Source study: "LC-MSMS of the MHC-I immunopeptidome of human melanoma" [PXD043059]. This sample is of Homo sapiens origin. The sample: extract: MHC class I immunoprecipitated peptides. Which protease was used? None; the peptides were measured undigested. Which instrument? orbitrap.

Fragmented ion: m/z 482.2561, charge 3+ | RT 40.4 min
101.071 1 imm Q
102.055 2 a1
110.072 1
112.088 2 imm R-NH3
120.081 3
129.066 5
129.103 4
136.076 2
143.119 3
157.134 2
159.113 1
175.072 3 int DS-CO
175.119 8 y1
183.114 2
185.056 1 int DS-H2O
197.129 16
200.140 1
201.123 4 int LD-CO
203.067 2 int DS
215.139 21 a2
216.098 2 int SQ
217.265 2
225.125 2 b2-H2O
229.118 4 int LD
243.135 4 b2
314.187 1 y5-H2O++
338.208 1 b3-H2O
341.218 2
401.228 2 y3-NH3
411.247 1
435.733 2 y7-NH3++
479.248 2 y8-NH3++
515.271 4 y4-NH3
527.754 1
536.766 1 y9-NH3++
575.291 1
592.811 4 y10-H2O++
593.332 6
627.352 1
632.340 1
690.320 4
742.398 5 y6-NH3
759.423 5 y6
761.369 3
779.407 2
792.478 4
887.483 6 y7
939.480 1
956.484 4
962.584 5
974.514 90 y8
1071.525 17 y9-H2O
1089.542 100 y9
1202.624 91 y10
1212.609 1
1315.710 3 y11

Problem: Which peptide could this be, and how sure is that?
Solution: EILDSQNLNSRR - 0.99

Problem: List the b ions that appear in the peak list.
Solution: b2.

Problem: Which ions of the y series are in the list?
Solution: y1, y6, y7, y8, y9, y10 and y11.

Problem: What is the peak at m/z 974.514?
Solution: What appears at m/z 974.514 is y8, namely the last 8 residues (SQNLNSRR), charge 1+.